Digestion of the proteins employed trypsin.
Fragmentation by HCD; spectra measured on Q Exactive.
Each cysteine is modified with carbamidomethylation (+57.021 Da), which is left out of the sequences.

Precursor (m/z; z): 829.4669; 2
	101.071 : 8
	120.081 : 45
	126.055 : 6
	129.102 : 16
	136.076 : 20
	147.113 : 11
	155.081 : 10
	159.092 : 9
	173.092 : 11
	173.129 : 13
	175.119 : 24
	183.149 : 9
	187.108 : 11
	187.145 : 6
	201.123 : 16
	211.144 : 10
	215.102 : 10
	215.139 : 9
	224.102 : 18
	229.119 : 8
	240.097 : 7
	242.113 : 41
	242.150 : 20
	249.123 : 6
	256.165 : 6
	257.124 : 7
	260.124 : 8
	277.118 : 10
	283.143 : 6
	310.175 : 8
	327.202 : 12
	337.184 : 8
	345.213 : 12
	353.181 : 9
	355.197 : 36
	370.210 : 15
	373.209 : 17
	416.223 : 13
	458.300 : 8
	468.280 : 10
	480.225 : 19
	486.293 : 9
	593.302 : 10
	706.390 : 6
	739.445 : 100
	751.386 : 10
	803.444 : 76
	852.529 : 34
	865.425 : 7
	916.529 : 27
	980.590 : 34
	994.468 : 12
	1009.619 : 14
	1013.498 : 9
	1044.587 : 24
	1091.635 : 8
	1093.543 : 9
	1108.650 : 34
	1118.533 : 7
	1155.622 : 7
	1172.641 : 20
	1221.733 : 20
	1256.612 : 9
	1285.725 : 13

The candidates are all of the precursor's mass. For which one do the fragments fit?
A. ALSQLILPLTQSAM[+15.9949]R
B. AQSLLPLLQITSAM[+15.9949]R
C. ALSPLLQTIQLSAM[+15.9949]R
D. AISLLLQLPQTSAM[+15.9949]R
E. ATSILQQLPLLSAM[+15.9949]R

E; ATSILQQLPLLSAM[+15.9949]R.

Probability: 99%
Ion assignments: 101.071 -> imm(Q), 155.081 -> b2-H2O, 173.092 -> b2, 175.119 -> y1, 242.113 -> b3-H2O, 260.124 -> b3, 345.213 -> a4, 355.197 -> b4-H2O, 370.210 -> int(LQQ), 373.209 -> b4, 416.223 -> y4-CH4SO, 458.300 -> a5, 468.280 -> b5-H2O, 480.225 -> y4, 486.293 -> b5, 593.302 -> y5, 706.390 -> y6, 739.445 -> y7-CH4SO, 803.444 -> y7, 852.529 -> y8-CH4SO, 916.529 -> y8, 980.590 -> y9-CH4SO, 1044.587 -> y9, 1108.650 -> y10-CH4SO, 1155.622 -> y10-NH3, 1172.641 -> y10, 1221.733 -> y11-CH4SO, 1285.725 -> y11